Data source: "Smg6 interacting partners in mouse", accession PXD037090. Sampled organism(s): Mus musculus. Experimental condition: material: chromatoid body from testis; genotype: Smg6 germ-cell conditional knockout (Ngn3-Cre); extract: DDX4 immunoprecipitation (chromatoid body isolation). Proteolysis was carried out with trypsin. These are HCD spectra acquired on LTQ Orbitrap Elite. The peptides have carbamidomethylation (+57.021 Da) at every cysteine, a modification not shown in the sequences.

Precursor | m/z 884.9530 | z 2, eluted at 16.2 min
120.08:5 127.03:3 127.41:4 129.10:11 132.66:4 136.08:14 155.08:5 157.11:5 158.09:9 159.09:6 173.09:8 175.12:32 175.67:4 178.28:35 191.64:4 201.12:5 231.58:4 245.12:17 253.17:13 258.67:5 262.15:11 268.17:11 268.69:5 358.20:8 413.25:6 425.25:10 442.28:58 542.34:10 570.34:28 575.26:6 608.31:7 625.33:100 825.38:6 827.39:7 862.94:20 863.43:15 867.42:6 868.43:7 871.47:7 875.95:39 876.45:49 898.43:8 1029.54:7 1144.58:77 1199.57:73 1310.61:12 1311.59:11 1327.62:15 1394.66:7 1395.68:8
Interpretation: ATLRQPGFASDYSISR [99%]
Formula: C77H121N23O25
Calculated monoisotopic mass: 1767.8904 Da
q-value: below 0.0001
Taxon: Mus musculus
Assignments: 625.33 (y5) | 1144.58 (b11) | 1199.57 (y11) | 442.28 (b4) | 876.45 (precursor-NH3++) | 875.95 (precursor-H2O++) | 175.12 (y1) | 570.34 (b5) | 245.12 (y2-NH3) | 1327.62 (y12) | 136.08 (Y immonium) | 1310.61 (y12-NH3) | 262.15 (y2) | 268.17 (b3-H2O) | 542.34 (a5) | 425.25 (b4-NH3) | 158.09 (y1-NH3) | 358.20 (y3-NH3) | 898.43 (y8) | 173.09 (b2) | 1394.66 (b13) | 827.39 (y7) | 608.31 (y5-NH3) | 1029.54 (b10) | 871.47 (b8) | 201.12 (SI internal) | 157.11 (y1-H2O) | 155.08 (b2-H2O) | 120.08 (F immonium)